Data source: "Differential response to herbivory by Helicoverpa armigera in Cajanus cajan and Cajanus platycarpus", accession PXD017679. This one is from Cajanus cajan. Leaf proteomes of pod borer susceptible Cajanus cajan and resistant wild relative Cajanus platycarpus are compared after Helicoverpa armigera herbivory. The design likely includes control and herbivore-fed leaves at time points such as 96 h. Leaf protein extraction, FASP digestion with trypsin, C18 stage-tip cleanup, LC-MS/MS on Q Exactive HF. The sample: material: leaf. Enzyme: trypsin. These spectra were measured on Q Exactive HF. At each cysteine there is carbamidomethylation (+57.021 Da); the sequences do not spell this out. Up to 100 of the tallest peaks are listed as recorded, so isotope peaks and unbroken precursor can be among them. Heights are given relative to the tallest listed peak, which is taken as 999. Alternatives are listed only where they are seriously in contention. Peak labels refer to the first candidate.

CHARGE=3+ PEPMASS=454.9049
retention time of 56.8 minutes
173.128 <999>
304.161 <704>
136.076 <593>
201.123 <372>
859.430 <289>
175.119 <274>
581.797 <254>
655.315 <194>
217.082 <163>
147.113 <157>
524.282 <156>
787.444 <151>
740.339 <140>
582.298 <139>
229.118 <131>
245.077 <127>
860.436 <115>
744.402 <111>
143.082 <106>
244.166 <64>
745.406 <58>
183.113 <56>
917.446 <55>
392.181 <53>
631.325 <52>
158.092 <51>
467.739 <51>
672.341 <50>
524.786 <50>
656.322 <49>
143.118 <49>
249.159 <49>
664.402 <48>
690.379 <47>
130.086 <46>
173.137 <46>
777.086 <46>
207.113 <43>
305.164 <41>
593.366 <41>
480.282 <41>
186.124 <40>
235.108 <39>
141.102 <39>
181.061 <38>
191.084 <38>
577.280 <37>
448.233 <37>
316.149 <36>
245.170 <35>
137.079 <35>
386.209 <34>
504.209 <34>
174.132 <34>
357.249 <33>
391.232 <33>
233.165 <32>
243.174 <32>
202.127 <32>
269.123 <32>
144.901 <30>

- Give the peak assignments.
  136.076 (imm. Y), 137.079 (imm. Y M+1), 158.092 (y1-NH3), 173.128 (a2), 174.132 (a2 M+1), 175.119 (y1), 183.113 (b2-H2O), 201.123 (b2), 202.127 (b2 M+1), 217.082 (internal-DE-CO), 229.118 (internal-LD), 245.077 (internal-DE), 304.161 (y2), 305.164 (y2 M+1), 316.149 (b3), 386.209 (y6++), 392.181 (internal-DIY), 467.739 (y7++), 524.282 (y8++), 524.786 (y8++ M+1), 581.797 (y9++), 582.298 (y9++ M+1), 655.315 (y5-NH3), 656.322 (y5-NH3 M+1), 672.341 (y5), 917.446 (y7-NH3)

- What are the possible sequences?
  SLDIYVPRDER, almost certain, 99%

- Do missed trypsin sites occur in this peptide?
  After R8; 1 in total.

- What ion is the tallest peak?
  The peak at m/z 173.128 comes from a2, that is, the first 2 residues (SL), charge 1+, minus CO.